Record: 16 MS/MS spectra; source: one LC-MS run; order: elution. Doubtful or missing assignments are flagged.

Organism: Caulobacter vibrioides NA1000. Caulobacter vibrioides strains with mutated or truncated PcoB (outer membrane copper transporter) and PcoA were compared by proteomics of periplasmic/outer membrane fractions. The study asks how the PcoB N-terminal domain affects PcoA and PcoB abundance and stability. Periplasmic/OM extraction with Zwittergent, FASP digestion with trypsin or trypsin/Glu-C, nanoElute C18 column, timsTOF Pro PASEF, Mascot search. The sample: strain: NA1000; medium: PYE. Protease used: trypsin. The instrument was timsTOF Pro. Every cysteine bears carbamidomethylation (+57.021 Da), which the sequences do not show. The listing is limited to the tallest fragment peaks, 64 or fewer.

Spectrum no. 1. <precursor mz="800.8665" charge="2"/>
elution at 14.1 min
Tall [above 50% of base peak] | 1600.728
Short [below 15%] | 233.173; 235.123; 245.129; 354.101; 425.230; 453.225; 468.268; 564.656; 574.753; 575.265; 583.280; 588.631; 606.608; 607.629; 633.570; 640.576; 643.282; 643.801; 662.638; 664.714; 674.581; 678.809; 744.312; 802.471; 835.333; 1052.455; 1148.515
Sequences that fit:
#1 IMAHPDTHDDGHVR - 0.90
Fragment ions: {"b(2)": 245.129, "a(4)": 425.230, "b(4)": 453.225, "y(4)": 468.268, "y(10)++": 574.753, "y(5)": 583.280, "y(11)++": 643.282, "y(12)++": 678.809, "y(13)++": 744.312, "y(10)": 1148.515, "precursor": 1600.728}

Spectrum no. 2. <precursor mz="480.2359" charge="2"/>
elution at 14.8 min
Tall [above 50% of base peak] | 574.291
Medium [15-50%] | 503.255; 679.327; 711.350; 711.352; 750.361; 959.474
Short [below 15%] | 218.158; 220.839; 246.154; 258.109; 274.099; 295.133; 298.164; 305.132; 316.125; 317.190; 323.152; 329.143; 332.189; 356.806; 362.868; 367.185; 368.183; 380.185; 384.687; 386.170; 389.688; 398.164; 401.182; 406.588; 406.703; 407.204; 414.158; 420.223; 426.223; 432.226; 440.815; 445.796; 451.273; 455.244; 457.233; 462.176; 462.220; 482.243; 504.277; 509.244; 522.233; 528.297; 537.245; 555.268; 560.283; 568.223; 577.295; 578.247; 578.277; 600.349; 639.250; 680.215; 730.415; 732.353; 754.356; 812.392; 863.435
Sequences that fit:
#1 FTHAADAAR - 0.99
Fragment ions: {"y(2)": 246.154, "internal-AAD": 258.109, "y(3)": 317.190, "internal-AADA": 329.143, "y(8)++": 406.703, "y(8)++ isotope": 407.204, "y(4)": 432.226, "y(5)": 503.255, "y(6)": 574.291, "y(7)": 711.352, "y(8)": 812.392}

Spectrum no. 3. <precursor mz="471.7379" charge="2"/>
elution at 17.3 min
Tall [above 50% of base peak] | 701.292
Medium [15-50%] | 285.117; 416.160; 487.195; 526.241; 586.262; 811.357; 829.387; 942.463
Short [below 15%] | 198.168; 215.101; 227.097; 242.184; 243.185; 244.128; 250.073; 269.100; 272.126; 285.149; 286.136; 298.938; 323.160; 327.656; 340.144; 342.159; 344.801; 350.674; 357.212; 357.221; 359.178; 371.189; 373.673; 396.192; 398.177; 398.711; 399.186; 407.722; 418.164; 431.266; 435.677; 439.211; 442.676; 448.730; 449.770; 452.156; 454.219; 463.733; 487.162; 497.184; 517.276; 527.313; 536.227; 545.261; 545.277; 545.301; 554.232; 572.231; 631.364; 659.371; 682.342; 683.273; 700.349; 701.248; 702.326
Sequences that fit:
#1 LKDVAMHE - 0.99
Fragment ions: {"internal-DV": 215.101, "b(2)": 242.184, "internal-KD": 244.128, "y(2)": 285.117, "internal-DVA": 286.136, "internal-AMH": 340.144, "b(3)": 357.212, "y(3)": 416.160, "internal-VAMH": 439.211, "y(4)": 487.195, "b(5)": 527.313, "y(5)": 586.262, "y(6)-H2O": 683.273, "y(6)": 701.292, "y(7)": 829.387, "precursor": 942.463}

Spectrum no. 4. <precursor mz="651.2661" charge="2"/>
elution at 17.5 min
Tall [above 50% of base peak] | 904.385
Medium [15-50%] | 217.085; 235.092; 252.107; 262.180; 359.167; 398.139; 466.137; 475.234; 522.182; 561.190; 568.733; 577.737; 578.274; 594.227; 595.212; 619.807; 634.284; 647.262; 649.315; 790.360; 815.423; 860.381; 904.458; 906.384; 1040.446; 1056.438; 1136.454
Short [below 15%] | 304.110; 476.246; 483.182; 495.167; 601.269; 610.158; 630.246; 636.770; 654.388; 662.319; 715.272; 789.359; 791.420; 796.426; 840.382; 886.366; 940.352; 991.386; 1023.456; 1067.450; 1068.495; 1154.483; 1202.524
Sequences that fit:
#1 KSQMGDAADYSE - 0.85
#2 something else - 0.15
Fragment ions: {"y(2)-H2O": 217.085, "y(2)": 235.092, "b(4)": 475.234, "b(11)-H2O++": 568.733, "b(8)": 789.359, "b(9)-H2O": 886.366, "b(9)": 904.385, "b(10)": 1067.450, "b(11)": 1154.483}

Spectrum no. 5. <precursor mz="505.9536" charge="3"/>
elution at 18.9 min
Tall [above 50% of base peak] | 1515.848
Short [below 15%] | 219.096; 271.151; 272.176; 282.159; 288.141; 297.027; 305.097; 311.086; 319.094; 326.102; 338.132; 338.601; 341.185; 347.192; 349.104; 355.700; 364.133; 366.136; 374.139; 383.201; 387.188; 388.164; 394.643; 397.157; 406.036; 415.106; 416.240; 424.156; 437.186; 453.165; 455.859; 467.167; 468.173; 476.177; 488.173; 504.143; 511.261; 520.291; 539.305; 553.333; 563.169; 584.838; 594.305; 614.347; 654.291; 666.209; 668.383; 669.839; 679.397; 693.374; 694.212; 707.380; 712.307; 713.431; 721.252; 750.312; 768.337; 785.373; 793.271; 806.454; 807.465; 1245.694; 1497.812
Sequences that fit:
#1 NRPPEIVPGRPQR - 0.55
#2 something else - 0.45
Fragment ions: {"b(2)": 271.151, "y(6)-NH3++": 347.192, "y(6)++": 355.700, "y(3)-NH3": 383.201, "y(4)-NH3": 539.305, "b(5)": 594.305, "y(11)-H2O++": 614.347, "y(6)-NH3": 693.374, "b(6)": 707.380, "b(7)": 806.454, "y(11)": 1245.694, "precursor": 1515.848}

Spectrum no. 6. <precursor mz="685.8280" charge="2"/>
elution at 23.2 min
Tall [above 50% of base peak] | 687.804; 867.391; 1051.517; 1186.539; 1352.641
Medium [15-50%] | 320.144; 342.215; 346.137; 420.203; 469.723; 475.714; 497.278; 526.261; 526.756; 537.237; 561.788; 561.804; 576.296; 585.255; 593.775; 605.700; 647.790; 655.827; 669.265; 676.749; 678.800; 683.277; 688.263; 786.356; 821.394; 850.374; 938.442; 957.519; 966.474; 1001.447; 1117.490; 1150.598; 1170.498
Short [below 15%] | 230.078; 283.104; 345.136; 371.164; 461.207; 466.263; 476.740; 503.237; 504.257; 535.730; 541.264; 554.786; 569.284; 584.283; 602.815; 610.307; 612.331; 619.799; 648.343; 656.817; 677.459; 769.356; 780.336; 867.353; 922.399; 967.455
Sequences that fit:
#1 ALANNTTDHLVSD - 0.95
Fragment ions: {"y(3)": 320.144, "b(9)-NH3++": 461.207, "b(9)++": 469.723, "b(10)++": 526.261, "y(11)-NH3++": 585.255, "y(11)++": 593.775, "b(12)-H2O++": 610.307, "y(7)": 786.356, "b(9)": 938.442, "y(9)": 1001.447, "b(10)": 1051.517, "b(11)": 1150.598, "y(11)": 1186.539}

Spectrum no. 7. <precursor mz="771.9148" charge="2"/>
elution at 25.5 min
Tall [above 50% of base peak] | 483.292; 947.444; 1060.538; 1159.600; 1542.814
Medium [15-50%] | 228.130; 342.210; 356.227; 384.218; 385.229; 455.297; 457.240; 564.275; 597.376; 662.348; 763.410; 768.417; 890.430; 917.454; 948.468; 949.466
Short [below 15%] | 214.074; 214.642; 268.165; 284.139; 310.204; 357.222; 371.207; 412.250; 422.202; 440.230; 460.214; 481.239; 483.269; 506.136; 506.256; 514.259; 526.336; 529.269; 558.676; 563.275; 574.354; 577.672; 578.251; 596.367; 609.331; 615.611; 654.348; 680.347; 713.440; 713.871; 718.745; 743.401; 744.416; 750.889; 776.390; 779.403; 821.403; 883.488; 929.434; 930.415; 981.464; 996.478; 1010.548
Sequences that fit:
#1 AIAGAVIGNNVGSGSAGK - 0.90
Fragment ions: {"a(5)": 356.227, "b(5)": 384.218, "a(6)": 455.297, "b(6)": 483.292, "y(6)": 506.256, "y(7)": 563.275, "b(7)": 596.367, "y(8)": 662.348, "precursor-NH3++": 763.410, "y(9)": 776.390, "y(10)": 890.430, "y(11)-H2O": 929.434, "y(11)-NH3": 930.415, "y(11)": 947.444, "y(12)": 1060.538, "y(13)": 1159.600, "precursor": 1542.814}

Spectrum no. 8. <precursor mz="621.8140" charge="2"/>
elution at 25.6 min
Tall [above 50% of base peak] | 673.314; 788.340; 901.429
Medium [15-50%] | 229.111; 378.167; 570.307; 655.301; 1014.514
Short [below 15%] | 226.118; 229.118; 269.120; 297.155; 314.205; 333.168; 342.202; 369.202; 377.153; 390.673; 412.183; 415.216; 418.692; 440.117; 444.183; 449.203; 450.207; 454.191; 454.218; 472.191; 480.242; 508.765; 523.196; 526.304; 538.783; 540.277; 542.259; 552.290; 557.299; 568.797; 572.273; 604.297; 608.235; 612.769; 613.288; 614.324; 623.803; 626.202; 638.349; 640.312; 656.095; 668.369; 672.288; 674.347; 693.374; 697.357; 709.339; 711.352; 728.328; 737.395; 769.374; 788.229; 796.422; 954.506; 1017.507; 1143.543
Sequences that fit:
#1 VEIIDPQADKD - 0.99
Fragment ions: {"internal-PQ": 226.118, "b(2)": 229.118, "internal-PQA": 297.155, "a(3)": 314.205, "b(3)": 342.202, "internal-DPQA": 412.183, "internal-PQADK": 540.277, "b(5)": 570.307, "y(10)++": 572.273, "y(6)-H2O": 655.301, "y(6)": 673.314, "y(7)": 788.340, "y(8)": 901.429, "y(9)": 1014.514, "y(10)": 1143.543}

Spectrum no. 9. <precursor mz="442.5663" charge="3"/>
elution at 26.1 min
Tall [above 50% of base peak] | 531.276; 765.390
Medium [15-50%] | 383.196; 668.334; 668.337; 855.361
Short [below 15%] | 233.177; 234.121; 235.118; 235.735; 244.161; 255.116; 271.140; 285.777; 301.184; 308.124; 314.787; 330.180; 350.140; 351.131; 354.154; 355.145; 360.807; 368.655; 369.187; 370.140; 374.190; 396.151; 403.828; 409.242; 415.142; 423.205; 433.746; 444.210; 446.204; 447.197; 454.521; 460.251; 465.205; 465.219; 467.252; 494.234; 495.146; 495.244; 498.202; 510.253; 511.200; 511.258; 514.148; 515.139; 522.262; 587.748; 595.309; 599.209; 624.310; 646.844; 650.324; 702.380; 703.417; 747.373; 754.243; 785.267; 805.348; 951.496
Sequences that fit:
#1 NFISVPHTEGPK - 0.85
#2 something else - 0.15
Fragment ions: {"a(2)": 234.121, "internal-PH": 235.118, "y(3)": 301.184, "y(7)-H2O++": 374.190, "y(7)++": 383.196, "y(5)": 531.276, "y(6)-H2O": 650.324, "y(6)": 668.337, "y(7)-H2O": 747.373, "y(7)": 765.390, "y(9)": 951.496}

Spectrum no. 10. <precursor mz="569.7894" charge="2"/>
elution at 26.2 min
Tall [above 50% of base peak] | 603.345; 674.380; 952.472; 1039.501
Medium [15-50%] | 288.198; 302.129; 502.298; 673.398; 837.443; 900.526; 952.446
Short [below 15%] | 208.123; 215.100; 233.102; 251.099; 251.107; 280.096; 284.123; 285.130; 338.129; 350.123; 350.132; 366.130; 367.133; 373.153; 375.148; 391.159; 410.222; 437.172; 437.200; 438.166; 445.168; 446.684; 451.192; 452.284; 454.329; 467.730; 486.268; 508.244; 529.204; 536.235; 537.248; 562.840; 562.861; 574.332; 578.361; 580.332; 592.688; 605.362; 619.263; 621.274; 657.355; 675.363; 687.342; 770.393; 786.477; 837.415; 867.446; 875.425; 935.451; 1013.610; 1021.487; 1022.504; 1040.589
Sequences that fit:
#1 VSDYATVDLR - 0.99
Fragment ions: {"internal-VD": 215.100, "b(3)-H2O": 284.123, "y(2)": 288.198, "b(3)": 302.129, "internal-DYA": 350.132, "internal-SDY": 366.130, "y(7)-H2O++": 410.222, "y(8)-H2O++": 467.730, "y(4)": 502.298, "b(5)": 536.235, "y(5)": 603.345, "b(6)-H2O": 619.263, "y(6)-NH3": 657.355, "y(6)": 674.380, "y(7)": 837.443, "y(8)-NH3": 935.451, "y(8)": 952.472, "y(9)-H2O": 1021.487, "y(9)": 1039.501}

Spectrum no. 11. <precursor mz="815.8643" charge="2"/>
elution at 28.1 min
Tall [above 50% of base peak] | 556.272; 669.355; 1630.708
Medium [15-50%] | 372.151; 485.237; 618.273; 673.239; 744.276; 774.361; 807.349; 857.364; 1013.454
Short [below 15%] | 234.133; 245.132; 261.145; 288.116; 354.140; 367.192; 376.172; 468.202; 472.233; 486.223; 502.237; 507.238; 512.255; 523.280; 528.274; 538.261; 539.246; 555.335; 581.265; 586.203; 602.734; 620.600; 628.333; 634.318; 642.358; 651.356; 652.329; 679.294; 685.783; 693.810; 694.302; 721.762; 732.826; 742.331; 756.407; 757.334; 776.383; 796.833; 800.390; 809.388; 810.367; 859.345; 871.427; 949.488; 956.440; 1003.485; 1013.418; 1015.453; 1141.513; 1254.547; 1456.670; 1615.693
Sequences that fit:
#1 MLMNQGVIASHDGEE - 0.99
Fragment ions: {"b(2)": 245.132, "b(3)": 376.172, "y(10)++": 507.238, "y(5)": 586.203, "b(5)": 618.273, "y(6)": 673.239, "y(13)++": 693.810, "b(14)++": 742.331, "y(7)": 744.276, "b(7)-NH3": 757.334, "b(7)": 774.361, "precursor-NH3++": 807.349, "y(8)": 857.364, "y(9)": 956.440, "y(10)": 1013.454, "y(11)": 1141.513, "precursor": 1630.708}

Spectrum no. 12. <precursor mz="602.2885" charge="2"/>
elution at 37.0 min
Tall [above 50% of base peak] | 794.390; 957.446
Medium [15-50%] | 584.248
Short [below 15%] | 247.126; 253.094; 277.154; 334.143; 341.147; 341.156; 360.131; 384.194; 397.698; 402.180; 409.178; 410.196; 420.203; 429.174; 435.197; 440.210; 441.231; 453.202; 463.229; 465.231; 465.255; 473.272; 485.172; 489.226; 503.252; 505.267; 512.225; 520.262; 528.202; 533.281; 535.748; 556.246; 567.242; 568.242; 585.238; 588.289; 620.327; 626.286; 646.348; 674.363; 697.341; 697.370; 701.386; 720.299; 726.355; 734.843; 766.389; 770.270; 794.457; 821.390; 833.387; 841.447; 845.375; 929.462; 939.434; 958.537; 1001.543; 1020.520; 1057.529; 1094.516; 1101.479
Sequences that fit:
#1 HDVTMPLYVE - 0.99
Fragment ions: {"y(2)": 247.126, "b(2)": 253.094, "internal-LY": 277.154, "b(6)++": 341.156, "b(7)++": 397.698, "y(3)": 410.196, "b(4)-H2O": 435.197, "b(4)": 453.202, "y(4)-H2O": 505.267, "b(5)": 584.248, "y(5)": 620.327, "a(7)": 766.389, "b(7)": 794.390, "b(8)-H2O": 939.434, "b(8)": 957.446}

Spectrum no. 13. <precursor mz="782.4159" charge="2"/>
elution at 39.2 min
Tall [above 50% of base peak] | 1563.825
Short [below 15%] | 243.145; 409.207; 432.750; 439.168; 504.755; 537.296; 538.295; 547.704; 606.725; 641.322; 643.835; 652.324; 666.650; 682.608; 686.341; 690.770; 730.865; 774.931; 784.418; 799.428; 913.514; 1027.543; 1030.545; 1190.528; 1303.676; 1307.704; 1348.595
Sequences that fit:
#1 RACLGQLIDLYNK - 0.90
Fragment ions: {"y(2)-H2O": 243.145, "y(4)": 537.296, "b(11)-NH3++": 643.835, "y(5)": 652.324, "b(6)": 686.341, "b(7)": 799.428, "b(9)": 1027.543, "b(11)": 1303.676, "precursor": 1563.825}

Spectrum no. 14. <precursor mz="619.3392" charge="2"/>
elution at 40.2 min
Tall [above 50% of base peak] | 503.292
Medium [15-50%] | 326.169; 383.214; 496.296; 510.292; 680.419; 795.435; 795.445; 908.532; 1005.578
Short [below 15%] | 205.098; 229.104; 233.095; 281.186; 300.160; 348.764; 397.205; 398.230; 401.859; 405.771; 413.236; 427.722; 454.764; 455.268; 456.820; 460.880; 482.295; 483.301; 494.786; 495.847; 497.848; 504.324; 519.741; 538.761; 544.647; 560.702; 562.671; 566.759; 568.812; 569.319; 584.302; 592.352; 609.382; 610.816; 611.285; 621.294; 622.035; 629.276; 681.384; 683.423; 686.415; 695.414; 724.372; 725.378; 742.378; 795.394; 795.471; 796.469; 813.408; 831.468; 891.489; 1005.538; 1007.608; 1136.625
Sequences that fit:
#1 TMPLDALIAHR - 0.99
Fragment ions: {"a(2)": 205.098, "b(2)": 233.095, "internal-PLD": 326.169, "y(3)": 383.214, "internal-PLDA": 397.205, "y(7)++": 398.230, "internal-LDAL": 413.236, "y(8)++": 454.764, "y(8)++ isotope": 455.268, "y(9)-NH3++": 494.786, "y(4)": 496.296, "y(9)++": 503.292, "internal-PLDAL": 510.292, "y(10)++": 568.812, "y(5)-NH3": 592.352, "y(5)": 609.382, "precursor-NH3++": 610.816, "b(6)-H2O": 611.285, "y(6)": 680.419, "b(7)-H2O": 724.372, "b(7)": 742.378, "y(7)": 795.445, "y(8)-NH3": 891.489, "y(8)": 908.532, "y(9)": 1005.578, "y(10)": 1136.625}

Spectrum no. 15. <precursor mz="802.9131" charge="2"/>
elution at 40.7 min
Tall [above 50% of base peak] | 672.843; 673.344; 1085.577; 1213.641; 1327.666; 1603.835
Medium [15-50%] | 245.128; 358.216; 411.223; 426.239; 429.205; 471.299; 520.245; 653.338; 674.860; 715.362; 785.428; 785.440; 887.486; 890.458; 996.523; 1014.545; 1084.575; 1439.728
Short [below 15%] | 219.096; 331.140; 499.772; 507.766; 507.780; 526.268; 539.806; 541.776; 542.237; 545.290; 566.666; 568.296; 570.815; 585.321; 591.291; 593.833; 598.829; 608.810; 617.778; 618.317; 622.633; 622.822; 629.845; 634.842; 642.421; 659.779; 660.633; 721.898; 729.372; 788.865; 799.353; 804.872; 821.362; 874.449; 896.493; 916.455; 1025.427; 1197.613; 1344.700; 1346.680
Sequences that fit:
#1 KLDDLSITQAQMLE - 0.80
#2 something else - 0.20
Fragment ions: {"b(9)++": 507.780, "y(4)": 520.245, "b(5)-NH3": 568.296, "b(5)": 585.321, "y(5)": 591.291, "b(12)++": 672.843, "b(12)++ isotope": 673.344, "b(7)": 785.440, "y(8)-NH3": 916.455, "b(9)-H2O": 996.523, "b(9)": 1014.545, "b(10)": 1085.577, "b(11)": 1213.641, "b(12)-NH3": 1327.666, "b(12)": 1344.700, "b(13)-H2O": 1439.728}

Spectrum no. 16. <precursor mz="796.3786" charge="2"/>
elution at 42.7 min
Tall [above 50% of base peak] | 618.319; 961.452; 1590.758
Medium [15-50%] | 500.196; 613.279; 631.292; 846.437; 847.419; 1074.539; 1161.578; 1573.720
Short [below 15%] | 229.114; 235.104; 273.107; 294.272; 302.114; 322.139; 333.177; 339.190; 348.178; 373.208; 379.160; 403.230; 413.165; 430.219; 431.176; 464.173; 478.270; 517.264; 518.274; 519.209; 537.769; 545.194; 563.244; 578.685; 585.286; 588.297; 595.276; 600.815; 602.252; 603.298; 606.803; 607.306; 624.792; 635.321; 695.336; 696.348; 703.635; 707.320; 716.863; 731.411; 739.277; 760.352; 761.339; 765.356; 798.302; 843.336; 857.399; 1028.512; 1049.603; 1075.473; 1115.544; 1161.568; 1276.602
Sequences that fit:
#1 SDIDSLDN[Deamidated]ITNDLR - 0.98
Fragment ions: {"y(3)": 403.230, "b(4)-H2O": 413.165, "b(4)": 431.176, "b(5)-H2O": 500.196, "y(4)": 517.264, "y(9)++": 537.769, "a(6)": 603.298, "b(6)-H2O": 613.279, "y(5)": 618.319, "b(6)": 631.292, "y(12)++": 695.336, "y(6)": 731.411, "b(8)-H2O": 843.336, "y(7)": 846.437, "y(8)": 961.452, "y(9)": 1074.539, "b(10)": 1075.473, "y(10)": 1161.578, "y(11)": 1276.602}